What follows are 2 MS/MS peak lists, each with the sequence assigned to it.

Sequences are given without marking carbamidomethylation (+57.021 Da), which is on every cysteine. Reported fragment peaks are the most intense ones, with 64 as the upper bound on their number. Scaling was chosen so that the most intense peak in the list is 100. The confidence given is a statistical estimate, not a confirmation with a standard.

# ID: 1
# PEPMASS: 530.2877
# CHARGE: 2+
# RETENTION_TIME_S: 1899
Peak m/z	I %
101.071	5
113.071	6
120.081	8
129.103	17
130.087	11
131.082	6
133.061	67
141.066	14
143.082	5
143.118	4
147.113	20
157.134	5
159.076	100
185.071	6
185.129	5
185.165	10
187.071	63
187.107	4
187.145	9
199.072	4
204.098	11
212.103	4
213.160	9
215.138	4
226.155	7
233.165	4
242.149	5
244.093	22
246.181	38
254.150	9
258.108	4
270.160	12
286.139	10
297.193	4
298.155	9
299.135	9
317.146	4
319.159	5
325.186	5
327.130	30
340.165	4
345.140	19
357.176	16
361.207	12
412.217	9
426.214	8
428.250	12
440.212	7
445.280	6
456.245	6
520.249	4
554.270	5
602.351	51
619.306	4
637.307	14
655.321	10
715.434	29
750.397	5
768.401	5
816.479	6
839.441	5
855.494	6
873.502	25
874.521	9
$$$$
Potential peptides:
1. DAGTIAGLDVK	near certain
Mods: none
Formula: C45H78N12O17
Calculated monoisotopic mass: 1058.5608 Da
Error: +0.1 ppm
Residues whose order the peaks leave open: D1-A2, A6-L8
Fragment ions: [(129.103, "y1-H2O"), (130.087, "y1-NH3"), (147.113, "y1"), (157.134, "int. IA-CO"), (159.076, "a2"), (185.129, "int. IA"), (187.071, "b2"), (187.145, "int. TI-CO"), (215.138, "int. TI"), (242.149, "int. IAG"), (244.093, "b3"), (246.181, "y2"), (286.139, "int. GLD"), (317.146, "a4"), (327.130, "b4-H2O"), (345.140, "b4"), (357.176, "int. AGLD"), (361.207, "y3"), (428.250, "y9-H2O^2+"), (440.212, "b5-H2O"), (602.351, "y6"), (715.434, "y7"), (816.479, "y8"), (855.494, "y9-H2O"), (873.502, "y9")]

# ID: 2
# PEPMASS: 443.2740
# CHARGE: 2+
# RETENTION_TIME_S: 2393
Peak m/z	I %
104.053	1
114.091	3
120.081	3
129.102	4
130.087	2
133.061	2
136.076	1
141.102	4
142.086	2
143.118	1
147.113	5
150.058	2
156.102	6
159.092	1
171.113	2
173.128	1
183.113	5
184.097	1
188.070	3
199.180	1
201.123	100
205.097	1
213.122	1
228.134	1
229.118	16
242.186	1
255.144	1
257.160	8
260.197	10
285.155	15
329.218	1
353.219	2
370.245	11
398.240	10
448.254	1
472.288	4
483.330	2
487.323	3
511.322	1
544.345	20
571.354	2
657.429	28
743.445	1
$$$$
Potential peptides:
1. DILGGGIIK	very likely
Mods: none
Formula: C40H72N10O12
Calculated monoisotopic mass: 884.5331 Da
Error: +0.4 ppm
Residues whose order the peaks leave open: D1-I2, G5-I7
Fragment ions: [(129.102, "y1-H2O"), (130.087, "y1-NH3"), (143.118, "int. LG-CO"), (147.113, "y1"), (171.113, "int. LG"), (201.123, "a2"), (228.134, "int. LGG"), (229.118, "b2"), (242.186, "y2-H2O"), (260.197, "y2"), (285.155, "int. LGGG"), (329.218, "y7^2+"), (487.323, "y5"), (544.345, "y6"), (657.429, "y7")]

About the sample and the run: The peptides result from digestion with trypsin. Spectra were recorded on Q Exactive HF using HCD fragmentation.